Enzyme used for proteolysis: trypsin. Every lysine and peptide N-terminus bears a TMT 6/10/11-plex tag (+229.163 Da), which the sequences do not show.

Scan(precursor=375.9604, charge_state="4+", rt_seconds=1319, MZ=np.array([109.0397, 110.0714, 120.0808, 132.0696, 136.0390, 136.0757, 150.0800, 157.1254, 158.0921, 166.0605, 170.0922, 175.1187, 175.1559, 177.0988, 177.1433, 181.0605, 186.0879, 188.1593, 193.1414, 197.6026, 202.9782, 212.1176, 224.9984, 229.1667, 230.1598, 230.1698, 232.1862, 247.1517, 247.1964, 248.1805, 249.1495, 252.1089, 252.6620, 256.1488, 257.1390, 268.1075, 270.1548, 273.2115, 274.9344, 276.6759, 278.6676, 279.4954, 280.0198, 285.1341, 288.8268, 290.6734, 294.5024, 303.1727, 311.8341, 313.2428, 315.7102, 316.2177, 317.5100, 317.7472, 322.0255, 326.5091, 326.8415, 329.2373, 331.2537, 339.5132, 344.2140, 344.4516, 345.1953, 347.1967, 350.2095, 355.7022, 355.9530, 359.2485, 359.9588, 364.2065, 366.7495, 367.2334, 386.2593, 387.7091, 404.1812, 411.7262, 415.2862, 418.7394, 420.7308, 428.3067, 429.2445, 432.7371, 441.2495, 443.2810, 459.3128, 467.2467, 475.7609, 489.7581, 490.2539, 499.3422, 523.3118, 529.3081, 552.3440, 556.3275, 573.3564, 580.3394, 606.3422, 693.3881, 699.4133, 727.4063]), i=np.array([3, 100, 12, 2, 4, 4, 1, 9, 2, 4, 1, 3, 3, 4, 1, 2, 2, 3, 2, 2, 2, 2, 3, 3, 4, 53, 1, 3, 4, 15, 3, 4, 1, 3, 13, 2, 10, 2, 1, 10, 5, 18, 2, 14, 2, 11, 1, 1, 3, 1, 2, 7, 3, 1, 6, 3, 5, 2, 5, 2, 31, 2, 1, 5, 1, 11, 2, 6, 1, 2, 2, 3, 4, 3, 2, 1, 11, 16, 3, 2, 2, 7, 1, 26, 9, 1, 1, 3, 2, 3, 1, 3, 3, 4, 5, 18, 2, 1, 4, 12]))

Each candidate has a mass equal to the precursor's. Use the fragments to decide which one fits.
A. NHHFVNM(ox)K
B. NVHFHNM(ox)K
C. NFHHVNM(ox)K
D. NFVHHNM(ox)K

NVHFHNM(ox)K, labeled B.

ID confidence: fairly high, 95%
Assignments: y2 523.3118 | y4 2+ 387.7091 | b1 344.2140 | b2 443.2810 | b3 580.3394 | b3 2+ 290.6734 | b4 727.4063 | b4 2+ 364.2065 | b5 2+ 432.7371 | b5 3+ 288.8268 | b6 2+ 489.7581 | b6 3+ 326.8415 | y1-NH3 359.2485 | y2-CH4SO 459.3128 | y3-CH4SO 573.3564 | a1 316.2177 | a2 415.2862 | a3 552.3440 | a4 699.4133 | precursor-CH4SO 4+ 359.9588 | internal-HN 252.1089 | internal-HF-CO 257.1390 | internal-HF 285.1341 | imm H 110.0714 | imm F 120.0808 | tag ion 230.1698